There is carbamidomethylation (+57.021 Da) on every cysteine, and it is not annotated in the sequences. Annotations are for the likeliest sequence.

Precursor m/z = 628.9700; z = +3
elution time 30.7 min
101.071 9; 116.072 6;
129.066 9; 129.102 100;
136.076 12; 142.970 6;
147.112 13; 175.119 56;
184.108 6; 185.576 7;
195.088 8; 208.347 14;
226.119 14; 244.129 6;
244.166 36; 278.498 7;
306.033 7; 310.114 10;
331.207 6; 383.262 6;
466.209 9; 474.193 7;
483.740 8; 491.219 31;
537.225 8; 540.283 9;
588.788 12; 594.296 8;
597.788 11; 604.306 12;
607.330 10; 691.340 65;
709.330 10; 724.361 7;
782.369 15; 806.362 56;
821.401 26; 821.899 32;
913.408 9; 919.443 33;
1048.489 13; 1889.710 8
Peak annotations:
  175.12 y1
  195.09 internal GH
  226.12 b2-H2O
  244.13 b2
  310.11 internal GHD
  474.19 y4-NH3
  483.74 b9^2+
  491.22 y4
  540.28 b10^2+
  588.79 y10^2+
  597.79 b11^2+
  604.31 y5
  691.34 y6
  709.33 b7
  724.36 y13^2+
  806.36 y7
  821.40 y15^2+
  821.90 y15^2+ iso1
  919.44 y8
  1048.49 y9
Ranking:
- DKGHDGVKELDSLNSDR | high, 90%
Modifications: none | Elemental formula: C76H125N25O31 | Theoretical neutral mass: 1883.8973 Da | Precursor error: -4.9 ppm | Bonds covered: 10 of 16 | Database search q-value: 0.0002 | Protein match: D-beta-hydroxybutyrate dehydrogenase, mitochondrial (BDH1, Q02338) | Taxon: Homo sapiens | Measured neutral mass: 1883.888 Da | Order taken from the database: D1-K2, G3-H4, D5-V7, N14-D16

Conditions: Sample source (organism): Homo sapiens. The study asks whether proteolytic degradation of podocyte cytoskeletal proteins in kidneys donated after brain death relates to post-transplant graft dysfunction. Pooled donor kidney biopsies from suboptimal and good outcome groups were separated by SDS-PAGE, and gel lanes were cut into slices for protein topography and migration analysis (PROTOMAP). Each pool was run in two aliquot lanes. The sample: run type: fraction series; material: kidney cortex biopsy, pooled; fraction: gel slice 17. Protease for the digest: trypsin. Instrument: Q Exactive HF.